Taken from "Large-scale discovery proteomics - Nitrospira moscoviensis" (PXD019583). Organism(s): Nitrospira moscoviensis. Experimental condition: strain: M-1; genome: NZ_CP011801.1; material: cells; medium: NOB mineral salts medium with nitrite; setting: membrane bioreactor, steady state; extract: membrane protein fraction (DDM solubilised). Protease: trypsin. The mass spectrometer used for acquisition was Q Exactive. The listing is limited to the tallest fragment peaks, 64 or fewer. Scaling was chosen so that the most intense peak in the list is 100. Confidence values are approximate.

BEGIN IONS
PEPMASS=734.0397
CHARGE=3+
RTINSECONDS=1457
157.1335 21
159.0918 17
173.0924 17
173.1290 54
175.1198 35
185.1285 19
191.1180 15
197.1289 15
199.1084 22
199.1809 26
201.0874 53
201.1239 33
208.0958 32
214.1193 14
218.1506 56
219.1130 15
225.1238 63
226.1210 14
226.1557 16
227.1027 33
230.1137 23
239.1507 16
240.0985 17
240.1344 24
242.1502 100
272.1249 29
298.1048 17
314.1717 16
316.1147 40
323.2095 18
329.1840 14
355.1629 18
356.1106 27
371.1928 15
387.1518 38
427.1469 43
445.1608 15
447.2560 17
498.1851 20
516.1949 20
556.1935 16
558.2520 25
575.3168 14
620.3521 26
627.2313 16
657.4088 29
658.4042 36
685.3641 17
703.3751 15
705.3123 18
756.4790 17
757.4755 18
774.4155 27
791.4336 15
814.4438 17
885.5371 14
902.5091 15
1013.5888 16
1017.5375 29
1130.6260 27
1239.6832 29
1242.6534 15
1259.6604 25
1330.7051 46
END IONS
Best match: LQEDAEALAELDKAQQTQKA
Confidence in the match: 0.90
PTMs: none; Calculated monoisotopic mass: 2199.1019 Da; Mass error: -2.1 ppm; Bond coverage: 12 of 19; Source protein: Putative NHL repeat protein (NITMOv2_1342, A0A0K2G9Z7); Residues: 970-989; Protein's organism: Nitrospira moscoviensis; Neutral mass: 2199.097 Da; Residues the ladder does not order: L1-Q2, D4-L8, T17-Q18, K19-A20
Ions assigned: [(201.1239, "y2-NH3+"), (218.1506, "y2+"), (225.1238, "b2-NH3+"), (242.1502, "b2+"), (272.1249, "int AEA"), (298.1048, "int EDA-H2O"), (314.1717, "int EAL"), (316.1147, "int EDA"), (329.1840, "y3-NH3+"), (371.1928, "b3+"), (387.1518, "int DAEA"), (445.1608, "int EDAE"), (447.2560, "y4+"), (575.3168, "y5+"), (685.3641, "y6-H2O+"), (703.3751, "y6+"), (774.4155, "y7+"), (902.5091, "y8+"), (1017.5375, "y9+"), (1130.6260, "y10+"), (1242.6534, "y11-NH3+"), (1259.6604, "y11+"), (1330.7051, "y12+")]